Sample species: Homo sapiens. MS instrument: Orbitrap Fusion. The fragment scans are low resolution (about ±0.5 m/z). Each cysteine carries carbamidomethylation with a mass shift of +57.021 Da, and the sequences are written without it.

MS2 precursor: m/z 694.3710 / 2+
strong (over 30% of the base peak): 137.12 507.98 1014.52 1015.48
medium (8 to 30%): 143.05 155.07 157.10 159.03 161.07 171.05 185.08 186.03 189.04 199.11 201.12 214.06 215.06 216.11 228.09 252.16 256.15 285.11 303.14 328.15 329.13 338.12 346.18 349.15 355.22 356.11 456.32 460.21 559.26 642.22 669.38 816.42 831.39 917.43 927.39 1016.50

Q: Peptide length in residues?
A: The peptide is 14 residues long.

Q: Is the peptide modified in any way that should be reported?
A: Yes, record a heavy SILAC label on K14.

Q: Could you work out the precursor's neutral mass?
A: 1386.727 Da, which is the difference m/z − 1.00728 multiplied by 2.

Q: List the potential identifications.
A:
* STGGAPTFNVTVTK[+8.0142]: 0.99

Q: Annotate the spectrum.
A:
- 1014.52: y9
- 1015.48: y9 isotope
- 507.98: y9++
- 137.12: y1-H2O
- 171.05: b2-H2O
- 456.32: y4
- 816.42: y7
- 917.43: y8
- 303.14: b4
- 161.07: a2
- 155.07: y1
- 356.11: b5-H2O
- 256.15: y2
- 228.09: b3-H2O
- 285.11: b4-H2O
- 189.04: b2
- 669.38: y6
- 346.18: a5
- 355.22: y3

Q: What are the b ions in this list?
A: b2 and b4.

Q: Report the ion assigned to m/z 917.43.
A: You are looking at y8 at m/z 917.43, which corresponds to the last 8 residues (TFNVTVTK), charge 1+.

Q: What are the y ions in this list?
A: y1, y2, y3, y4, y6, y7, y8 and y9.

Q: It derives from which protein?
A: Profilin-1 (PFN1, P07737), residues 92 to 105.